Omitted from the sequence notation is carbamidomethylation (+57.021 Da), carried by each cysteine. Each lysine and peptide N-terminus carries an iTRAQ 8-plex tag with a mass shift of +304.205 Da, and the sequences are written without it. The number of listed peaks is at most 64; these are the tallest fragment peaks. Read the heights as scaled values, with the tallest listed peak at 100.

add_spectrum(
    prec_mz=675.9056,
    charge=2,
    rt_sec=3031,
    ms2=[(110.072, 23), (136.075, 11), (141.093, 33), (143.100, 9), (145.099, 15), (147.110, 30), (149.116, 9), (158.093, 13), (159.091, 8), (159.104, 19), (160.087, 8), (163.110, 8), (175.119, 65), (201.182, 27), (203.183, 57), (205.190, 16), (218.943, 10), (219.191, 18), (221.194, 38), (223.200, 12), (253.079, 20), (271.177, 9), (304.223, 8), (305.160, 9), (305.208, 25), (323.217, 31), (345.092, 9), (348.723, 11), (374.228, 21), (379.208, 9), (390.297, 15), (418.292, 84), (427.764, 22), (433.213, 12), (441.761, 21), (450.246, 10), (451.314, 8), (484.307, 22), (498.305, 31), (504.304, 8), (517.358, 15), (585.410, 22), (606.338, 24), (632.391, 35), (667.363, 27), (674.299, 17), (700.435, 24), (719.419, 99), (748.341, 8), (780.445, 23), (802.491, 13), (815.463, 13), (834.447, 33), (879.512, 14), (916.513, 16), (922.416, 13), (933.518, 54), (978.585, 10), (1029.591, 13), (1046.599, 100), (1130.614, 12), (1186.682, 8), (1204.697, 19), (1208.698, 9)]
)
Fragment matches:
158.093	y1-NH3
175.119	y1
305.160	y2-NH3
379.208	y3
390.297	a1
418.292	b1
450.246	y4
606.338	y6
632.391	b3
719.419	y7
802.491	b5
834.447	y8
933.518	y9
Possible sequences:
* LVDIGVAGFR - confident
Calculated mass: 1349.7974 Da; Matched intensity: 32%; Backbone bonds with an ion: 8 of 9; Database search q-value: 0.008

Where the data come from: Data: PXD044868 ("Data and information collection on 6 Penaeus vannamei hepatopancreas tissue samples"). Origin (species): Penaeus vannamei. Sample details: material: hepatopancreas; treatment: white spot syndrome virus infection; time: 12 h post infection. Digest: trypsin. Instrument: Q Exactive HF.